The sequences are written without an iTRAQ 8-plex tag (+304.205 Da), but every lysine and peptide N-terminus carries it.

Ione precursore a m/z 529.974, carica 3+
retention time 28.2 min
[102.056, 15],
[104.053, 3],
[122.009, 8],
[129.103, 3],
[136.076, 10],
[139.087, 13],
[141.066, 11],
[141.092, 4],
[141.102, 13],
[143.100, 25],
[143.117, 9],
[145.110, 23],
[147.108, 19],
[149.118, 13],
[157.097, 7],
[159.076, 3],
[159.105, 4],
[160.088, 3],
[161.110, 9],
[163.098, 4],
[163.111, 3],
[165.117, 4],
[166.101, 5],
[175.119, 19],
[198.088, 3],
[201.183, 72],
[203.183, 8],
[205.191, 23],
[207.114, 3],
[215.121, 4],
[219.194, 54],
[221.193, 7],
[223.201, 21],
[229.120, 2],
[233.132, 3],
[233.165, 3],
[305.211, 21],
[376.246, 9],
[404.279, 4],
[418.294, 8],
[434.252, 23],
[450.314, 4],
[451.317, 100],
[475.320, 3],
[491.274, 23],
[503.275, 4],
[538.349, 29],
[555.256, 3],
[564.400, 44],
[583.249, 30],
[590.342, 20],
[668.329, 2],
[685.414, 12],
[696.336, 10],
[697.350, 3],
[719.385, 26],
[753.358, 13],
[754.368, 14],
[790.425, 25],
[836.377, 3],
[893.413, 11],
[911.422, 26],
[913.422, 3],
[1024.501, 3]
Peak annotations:
- 451.317: y1 +K
- 538.349: y2 +S
- 685.414: y3 +F
- 376.246: b1 +A
- 491.274: b2 +D
- 590.342: b3 +V
- 719.385: b4 +E
- 790.425: b5 +A
- 102.056: immonium E
- 305.211: tag ion
Plausible peptides: {"ADVEAIFSK": "probable, 90%"}
Calculated monoisotopic mass: 1586.9129 Da | Share of listed intensity explained: 31% | Cleavages seen: 8 of 8 | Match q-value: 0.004 | Order not fixed by the main ion series: none

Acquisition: Sample: Acanthochromis polyacanthus. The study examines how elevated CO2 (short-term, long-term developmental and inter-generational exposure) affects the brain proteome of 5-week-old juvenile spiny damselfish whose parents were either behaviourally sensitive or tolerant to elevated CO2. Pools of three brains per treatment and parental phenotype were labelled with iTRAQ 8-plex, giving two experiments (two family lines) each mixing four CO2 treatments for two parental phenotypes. Sample conditions: material: whole brain; time: juvenile, 5 weeks old; extract: protein, tryptic peptides, SCX fractionated; mixed channels: control and elevated CO2 (short-term, long-term, inter-generational) for sensitive and tolerant parental phenotypes. Digestion enzyme: trypsin. Measured on Q Exactive HF.